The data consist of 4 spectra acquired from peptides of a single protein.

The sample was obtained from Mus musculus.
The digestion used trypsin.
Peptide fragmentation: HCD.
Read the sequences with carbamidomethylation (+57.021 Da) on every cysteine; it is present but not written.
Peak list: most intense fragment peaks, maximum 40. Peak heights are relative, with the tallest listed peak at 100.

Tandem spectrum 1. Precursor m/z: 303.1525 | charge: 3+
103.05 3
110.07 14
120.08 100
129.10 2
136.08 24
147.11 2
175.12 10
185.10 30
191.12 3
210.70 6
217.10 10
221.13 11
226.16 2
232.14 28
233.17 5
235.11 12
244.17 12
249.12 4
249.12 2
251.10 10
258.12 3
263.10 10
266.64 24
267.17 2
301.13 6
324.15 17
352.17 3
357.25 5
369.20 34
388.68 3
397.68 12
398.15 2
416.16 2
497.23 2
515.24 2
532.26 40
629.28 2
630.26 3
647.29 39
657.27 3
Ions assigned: 175.12 y1 +R | 232.14 y2 +G | 369.20 y3 +H | 185.10 y3++ | 532.26 y4 +Y | 266.64 y4++ | 647.29 y5 +D | 324.15 y5++ | 397.68 y6++ +F | 352.17 y3-NH3 | 515.24 y4-NH3 | 258.12 y4-NH3++ | 629.28 y5-H2O | 630.26 y5-NH3 | 388.68 y6-H2O++ | 233.17 a2 | 235.11 int FD-CO | 263.10 int FD | 301.13 int YH | 416.16 int DYH | 110.07 H immonium | 120.08 F immonium | 136.08 Y immonium
Putative peptide: LFDYHGR (confidence 99%)

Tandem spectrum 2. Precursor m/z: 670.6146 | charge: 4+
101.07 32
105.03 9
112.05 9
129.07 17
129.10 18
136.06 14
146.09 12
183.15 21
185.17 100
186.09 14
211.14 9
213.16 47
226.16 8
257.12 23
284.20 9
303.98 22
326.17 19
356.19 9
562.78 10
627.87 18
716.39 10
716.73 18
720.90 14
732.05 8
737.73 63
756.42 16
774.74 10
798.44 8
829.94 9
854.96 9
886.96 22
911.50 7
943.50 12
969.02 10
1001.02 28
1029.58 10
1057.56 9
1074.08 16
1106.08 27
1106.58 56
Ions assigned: 1029.58 y9 | 627.87 y11++ +PK | 720.90 y13++ +GE | 756.42 y14++ +A | 829.94 y15++ +M(+15.99) | 886.96 y16++ +N | 943.50 y17++ +I | 1001.02 y18++ +D | 1057.56 y19++ +L | 1106.08 y20++ +P | 737.73 y20+++ | 213.16 b2 +VI | 284.20 b3 +A | 129.10 y1-H2O | 854.96 y16-CH4SO++ | 911.50 y17-CH4SO++ | 969.02 y18-CH4SO++ | 1074.08 y20-CH4SO++ | 185.17 a2 | 129.07 int AG | 183.15 int PL-CO | 186.09 int GQ | 211.14 int PL | 226.16 int PK | 257.12 int AGQ | 326.17 int PLD | 101.07 Q immonium | 1106.58 y20++ M+1
Putative peptide: VIAGQPLDINM(+15.99)AGEPKPYRPKPGSK (confidence 99%)

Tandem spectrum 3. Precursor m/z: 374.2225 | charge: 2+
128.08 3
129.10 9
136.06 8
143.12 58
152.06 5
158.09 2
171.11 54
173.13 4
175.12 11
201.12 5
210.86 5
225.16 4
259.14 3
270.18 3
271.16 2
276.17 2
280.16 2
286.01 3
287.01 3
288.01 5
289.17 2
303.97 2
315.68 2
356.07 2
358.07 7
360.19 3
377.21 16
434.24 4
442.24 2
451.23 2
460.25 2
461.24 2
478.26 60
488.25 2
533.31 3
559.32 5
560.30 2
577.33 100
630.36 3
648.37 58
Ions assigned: 175.12 y1 +R | 276.17 y2 +T | 377.21 y3 +T | 478.26 y4 +T | 577.33 y5 +V | 289.17 y5++ | 648.37 y6 +A | 171.11 b2 +VA | 270.18 b3 +V | 158.09 y1-NH3 | 259.14 y2-NH3 | 360.19 y3-NH3 | 460.25 y4-H2O | 461.24 y4-NH3 | 559.32 y5-H2O | 560.30 y5-NH3 | 280.16 y5-H2O++ | 630.36 y6-H2O | 315.68 y6-H2O++ | 143.12 a2 | 173.13 int VT-CO | 201.12 int VT
Putative peptide: VAVTTTR (confidence 99%)

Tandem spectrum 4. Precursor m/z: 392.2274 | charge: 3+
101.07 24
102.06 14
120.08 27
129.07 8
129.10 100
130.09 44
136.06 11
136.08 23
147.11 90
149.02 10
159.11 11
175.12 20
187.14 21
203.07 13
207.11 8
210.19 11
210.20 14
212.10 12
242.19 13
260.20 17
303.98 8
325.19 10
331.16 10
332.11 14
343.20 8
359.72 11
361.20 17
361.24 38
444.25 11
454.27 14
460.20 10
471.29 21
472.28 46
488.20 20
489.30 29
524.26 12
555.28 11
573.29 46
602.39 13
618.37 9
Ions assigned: 147.11 y1 +K | 260.20 y2 +I | 361.24 y3 +T | 489.30 y4 +Q | 602.39 y5 +L | 242.19 b2 +LK | 444.25 b4 +SD | 573.29 b5 +E | 129.10 y1-H2O | 130.09 y1-NH3 | 471.29 y4-H2O | 472.28 y4-NH3 | 555.28 b5-H2O | 203.07 int SD | 325.19 int LQT-H2O | 331.16 int KSD | 332.11 int SDE | 343.20 int LQT | 460.20 int KSDE | 101.07 Q immonium | 102.06 E immonium
Putative peptide: LKSDELQTIK (confidence 99%)

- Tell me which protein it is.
  RNA-binding Raly-like protein (Ralyl, Q8BTF8).

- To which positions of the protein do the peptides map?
  VIAGQPLDINMAGEPKPYRPKPGSK (79-103), LFDYHGR (139-145), VAVTTTR (161-167), LKSDELQTIK (193-202).

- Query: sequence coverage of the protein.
  Of the 293 residues in the protein, the peptides cover 49, or 17%.